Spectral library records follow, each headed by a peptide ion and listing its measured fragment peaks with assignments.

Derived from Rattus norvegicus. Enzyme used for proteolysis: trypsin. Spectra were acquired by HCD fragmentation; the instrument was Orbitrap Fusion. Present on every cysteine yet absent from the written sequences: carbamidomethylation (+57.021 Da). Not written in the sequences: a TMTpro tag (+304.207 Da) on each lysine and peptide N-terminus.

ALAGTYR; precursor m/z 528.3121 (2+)
136.076, 29 = immonium Y
157.109, 3 = y1-18
157.134, 3
158.092, 19 = y1-17
175.119, 39 = y1
177.084, 3
206.092, 10
212.754, 3
212.761, 14
212.788, 3
212.793, 3
212.797, 3
220.127, 4
230.114, 2 = int(AGT)
230.170, 9
237.123, 6
247.124, 4
248.121, 5
263.169, 3
278.151, 3
301.556, 2
303.215, 4
304.129, 5
305.214, 8 = intact tag
321.155, 14 = y2-17
323.225, 3
333.211, 3
338.182, 9 = y2
343.199, 3 = int(LAGT)
347.172, 3
348.256, 6 = a1
374.253, 2
376.251, 28 = b1
383.216, 3
404.248, 2
479.225, 6 = y4-17
489.335, 21 = b2
496.252, 5 = y4
544.309, 3
550.263, 4 = y5-17
560.373, 12 = b3
567.288, 5 = y5
617.394, 18 = b4
645.338, 2
663.345, 4 = y6-17
680.374, 4 = y6
690.451, 4 = a5
700.431, 8 = b5-18
718.442, 10 = b5
808.430, 5
826.455, 8
837.453, 3
839.465, 2
853.470, 3
854.465, 5
855.466, 7
880.473, 8
881.468, 22
897.491, 45
898.494, 65
899.492, 100
925.491, 3
926.495, 4
927.488, 5
Confidence in the match: high, 99%